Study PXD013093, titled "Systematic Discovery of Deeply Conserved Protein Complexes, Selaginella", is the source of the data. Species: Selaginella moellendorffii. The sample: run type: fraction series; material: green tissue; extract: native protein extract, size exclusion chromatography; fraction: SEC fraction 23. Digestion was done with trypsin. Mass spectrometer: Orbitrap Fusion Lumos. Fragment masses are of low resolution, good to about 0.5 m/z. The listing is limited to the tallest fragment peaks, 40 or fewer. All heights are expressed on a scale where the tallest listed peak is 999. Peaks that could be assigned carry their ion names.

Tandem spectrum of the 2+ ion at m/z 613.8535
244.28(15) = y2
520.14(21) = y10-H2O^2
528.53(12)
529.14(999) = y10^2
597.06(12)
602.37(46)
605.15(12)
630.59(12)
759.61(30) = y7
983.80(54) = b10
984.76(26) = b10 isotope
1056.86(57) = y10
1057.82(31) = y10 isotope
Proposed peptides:
1. AVPSLSLSDIPK (very likely)
PTMs: none
Formula: C55H95N13O18
Calculated monoisotopic mass: 1225.6918 Da
Matched intensity: 93%
Bond coverage: 3 of 11
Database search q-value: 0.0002
Measured neutral mass: 1225.692 Da
Order not fixed by the main ion series: A1-V2, P3-L5, S6-I10, P11-K12